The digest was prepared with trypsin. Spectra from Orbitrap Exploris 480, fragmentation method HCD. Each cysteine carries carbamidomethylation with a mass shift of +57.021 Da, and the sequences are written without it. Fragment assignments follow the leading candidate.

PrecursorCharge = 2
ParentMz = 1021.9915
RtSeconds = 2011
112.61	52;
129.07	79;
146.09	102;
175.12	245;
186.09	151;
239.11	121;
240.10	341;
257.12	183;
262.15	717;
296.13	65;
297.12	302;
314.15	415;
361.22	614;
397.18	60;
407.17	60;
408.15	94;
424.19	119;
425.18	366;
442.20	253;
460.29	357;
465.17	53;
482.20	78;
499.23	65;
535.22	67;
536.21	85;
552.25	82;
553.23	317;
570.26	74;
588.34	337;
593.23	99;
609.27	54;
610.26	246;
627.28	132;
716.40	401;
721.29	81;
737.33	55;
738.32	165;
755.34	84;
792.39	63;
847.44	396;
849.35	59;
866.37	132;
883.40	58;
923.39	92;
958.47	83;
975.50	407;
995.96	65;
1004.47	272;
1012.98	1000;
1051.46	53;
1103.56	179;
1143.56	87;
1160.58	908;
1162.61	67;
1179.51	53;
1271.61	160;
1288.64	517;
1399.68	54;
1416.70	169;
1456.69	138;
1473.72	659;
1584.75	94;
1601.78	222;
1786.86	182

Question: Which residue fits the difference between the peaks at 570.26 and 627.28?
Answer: Subtraction gives 57.02, which matches the residue mass of glycine (G) (57.02).

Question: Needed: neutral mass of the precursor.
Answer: 2041.968 Da; that is (m/z − 1.00728) times 2.

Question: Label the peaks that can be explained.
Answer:
| m/z | ion |
|---|---|
| 1012.98 | precursor-H2O²⁺ |
| 1160.58 | y10 |
| 262.15 | y2 |
| 1473.72 | y13 |
| 361.22 | y3 |
| 1288.64 | y11 |
| 314.15 | b3 |
| 975.50 | y8 |
| 716.40 | y6 |
| 847.44 | y7 |
| 425.18 | b4-NH3 |
| 460.29 | y4 |
| 240.10 | b2-NH3 |
| 588.34 | y5 |
| 553.23 | b5-NH3 |
| 297.12 | b3-NH3 |
| 442.20 | b4 |
| 610.26 | b6-NH3 |
| 175.12 | y1 |
| 1601.78 | y14 |
| 257.12 | b2 |
| 1786.86 | y16 |
| 1103.56 | y9 |
| 1416.70 | y12 |
| 738.32 | b7-NH3 |
| 1271.61 | y11-NH3 |
| 186.09 | internal QG |
| 1456.69 | y13-NH3 |
| 866.37 | b8-NH3 |
| 627.28 | b6 |
| 239.11 | b2-H2O |
| 424.19 | b4-H2O |
| 1584.75 | y14-NH3 |
| 923.39 | b9-NH3 |
| 1143.56 | y10-NH3 |
| 755.34 | b7 |
| 958.47 | y8-NH3 |
| 552.25 | b5-H2O |
| 570.26 | b5 |
| 296.13 | b3-H2O |
| 792.39 | y14-H2O²⁺ |
| 883.40 | b8 |
| 737.33 | b7-H2O |
| 1399.68 | y12-NH3 |
| 609.27 | b6-H2O |
| 1051.46 | b10-NH3 |
| 1179.51 | b11-NH3 |

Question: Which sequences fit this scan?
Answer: QQGQQGQQGQQMQQVVSR
Certainty: 99%
Next best: none

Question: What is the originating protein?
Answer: (rape) hypothetical protein (DARMORV10_A01P18340.1, A0A816XSA4, Brassica napus), residues 133 to 150.